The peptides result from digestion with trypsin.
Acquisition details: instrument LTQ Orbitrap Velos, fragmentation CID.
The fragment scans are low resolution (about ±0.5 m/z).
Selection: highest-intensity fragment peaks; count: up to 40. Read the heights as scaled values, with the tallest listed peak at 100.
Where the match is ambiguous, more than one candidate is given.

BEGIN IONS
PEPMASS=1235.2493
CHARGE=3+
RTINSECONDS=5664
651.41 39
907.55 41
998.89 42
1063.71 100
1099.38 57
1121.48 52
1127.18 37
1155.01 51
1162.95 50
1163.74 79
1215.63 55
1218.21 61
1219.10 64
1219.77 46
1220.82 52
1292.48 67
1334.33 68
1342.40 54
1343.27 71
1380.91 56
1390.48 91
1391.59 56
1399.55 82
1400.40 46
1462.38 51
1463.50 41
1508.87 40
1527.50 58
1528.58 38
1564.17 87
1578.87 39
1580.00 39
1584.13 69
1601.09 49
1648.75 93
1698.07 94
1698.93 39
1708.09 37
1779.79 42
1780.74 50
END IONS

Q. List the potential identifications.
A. TSEFLWQEGHTLHETAEEAQEETIQQLEVYK
Match confidence: 0.99

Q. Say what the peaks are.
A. y5 (651.41), y7 (907.55), y9 (1121.48), y13 (1578.87), y14 (1708.09), y26^2 (1564.17), b10 (1215.63), b17^2 (998.89), b18^2 (1063.71), b20^2 (1162.95), b22^2 (1292.48), b24^2 (1399.55), b26^2 (1527.50), b27^2 (1584.13), b28^2 (1648.75), b29^2 (1698.07), b30^2 (1779.79), b19^2 or b28^3 (1099.38), y23^2 or b23^2 (1342.40), y13 M+1 (1580.00)

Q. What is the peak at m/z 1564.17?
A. It is y26^2 at m/z 1564.17: the last 26 residues (WQEGHTLHETAEEAQEETIQQLEVYK), charge 2+.